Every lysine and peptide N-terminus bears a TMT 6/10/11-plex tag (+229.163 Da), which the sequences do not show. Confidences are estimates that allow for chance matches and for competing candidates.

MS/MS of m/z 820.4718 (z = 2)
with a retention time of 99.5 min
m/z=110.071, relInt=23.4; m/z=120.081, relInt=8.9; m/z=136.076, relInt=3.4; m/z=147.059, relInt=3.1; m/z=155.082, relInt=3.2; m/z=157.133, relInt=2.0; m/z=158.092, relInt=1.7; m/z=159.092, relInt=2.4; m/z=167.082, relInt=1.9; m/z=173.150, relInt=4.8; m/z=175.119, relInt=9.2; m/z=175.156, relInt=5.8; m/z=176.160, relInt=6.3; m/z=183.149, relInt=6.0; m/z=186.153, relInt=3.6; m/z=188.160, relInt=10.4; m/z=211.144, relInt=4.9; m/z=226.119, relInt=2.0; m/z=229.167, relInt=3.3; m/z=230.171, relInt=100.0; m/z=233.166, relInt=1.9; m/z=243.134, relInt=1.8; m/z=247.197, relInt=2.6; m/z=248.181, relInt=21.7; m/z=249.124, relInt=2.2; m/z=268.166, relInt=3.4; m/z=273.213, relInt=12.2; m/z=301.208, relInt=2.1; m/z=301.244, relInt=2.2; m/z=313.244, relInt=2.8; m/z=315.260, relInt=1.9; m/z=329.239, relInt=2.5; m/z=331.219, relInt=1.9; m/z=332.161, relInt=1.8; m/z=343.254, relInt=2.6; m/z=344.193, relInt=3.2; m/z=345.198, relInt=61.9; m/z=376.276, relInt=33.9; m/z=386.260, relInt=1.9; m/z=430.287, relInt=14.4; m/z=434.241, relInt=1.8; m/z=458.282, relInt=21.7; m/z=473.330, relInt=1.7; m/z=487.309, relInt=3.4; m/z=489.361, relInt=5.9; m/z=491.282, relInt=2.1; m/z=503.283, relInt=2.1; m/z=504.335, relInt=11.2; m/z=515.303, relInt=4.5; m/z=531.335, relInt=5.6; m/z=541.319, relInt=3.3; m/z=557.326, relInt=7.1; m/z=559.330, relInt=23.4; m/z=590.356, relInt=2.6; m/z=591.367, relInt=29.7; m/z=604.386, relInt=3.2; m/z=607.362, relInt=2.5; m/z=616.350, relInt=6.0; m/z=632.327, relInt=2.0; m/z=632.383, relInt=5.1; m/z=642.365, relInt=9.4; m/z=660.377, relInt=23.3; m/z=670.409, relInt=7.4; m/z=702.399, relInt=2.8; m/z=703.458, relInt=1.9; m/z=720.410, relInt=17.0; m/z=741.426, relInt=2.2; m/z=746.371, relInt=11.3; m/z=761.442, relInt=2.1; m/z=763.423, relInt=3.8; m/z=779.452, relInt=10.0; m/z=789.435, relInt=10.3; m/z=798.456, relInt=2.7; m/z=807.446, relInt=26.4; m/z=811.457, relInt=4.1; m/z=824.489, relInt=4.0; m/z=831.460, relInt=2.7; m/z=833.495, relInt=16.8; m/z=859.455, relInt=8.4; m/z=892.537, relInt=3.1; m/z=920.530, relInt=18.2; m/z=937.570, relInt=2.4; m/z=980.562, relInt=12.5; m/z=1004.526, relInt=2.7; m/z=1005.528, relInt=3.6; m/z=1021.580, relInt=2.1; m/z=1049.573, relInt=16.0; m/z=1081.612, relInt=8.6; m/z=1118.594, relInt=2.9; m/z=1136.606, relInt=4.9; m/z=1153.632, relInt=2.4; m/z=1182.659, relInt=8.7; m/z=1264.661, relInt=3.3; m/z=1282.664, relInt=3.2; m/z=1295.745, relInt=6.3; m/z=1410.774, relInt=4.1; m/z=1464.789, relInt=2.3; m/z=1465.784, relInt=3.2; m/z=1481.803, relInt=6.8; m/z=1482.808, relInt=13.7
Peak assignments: y1 = 376.276 | y2 = 504.335 | y3 = 591.367 | y4 = 720.410 | y5 = 833.495 | y6 = 980.562 | y7 = 1081.612 | y8 = 1182.659 | y9 = 1295.745 | b1 = 345.198 | b2 = 458.282 | b3 = 559.330 | b4 = 660.377 | b5 = 807.446 | b6 = 920.530 | b7 = 1049.573 | b8 = 1136.606 | b9 = 1264.661 | y2-NH3 = 487.309 | y4-H2O = 702.399 | b4-H2O = 642.365 | b5-H2O = 789.435 | b8-H2O = 1118.594 | a2 = 430.287 | a3 = 531.335 | a4 = 632.383 | a5 = 779.452 | a6 = 892.537 | a7 = 1021.580 | internal-LE = 243.134 | internal-TF = 249.124 | immonium F = 120.081 | tag ion = 230.171
Candidates, best first:
#1 DLTTFLESQK	99%
Mods: only the fixed ones | Precursor error: +3.4 ppm | Share of listed intensity explained: 64% | Bonds covered: 9 of 9 | Source protein: Serine/threonine-protein kinase TAO3 (TAOK3, Q9H2K8) | Residues whose order the peaks leave open: none
Looks chimeric with: QAQIPGLLSTTLPGQDSGSK, 3+, precursor 819.47. Ions: b3 = 557.326 | y4 = 607.362 | b4 = 670.409 | b6 = 824.489 | b7 = 937.570 | y8 = 1004.526

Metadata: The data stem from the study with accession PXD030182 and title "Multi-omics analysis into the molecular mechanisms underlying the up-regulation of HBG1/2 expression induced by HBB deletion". Species: Homo sapiens. Recorded for this sample: strain: HUDEP2; material: cells; mixed conditions: wild type and HBB knockout. For digestion, trypsin was used. Peptides were fragmented with HCD and the spectra were recorded on LTQ Orbitrap.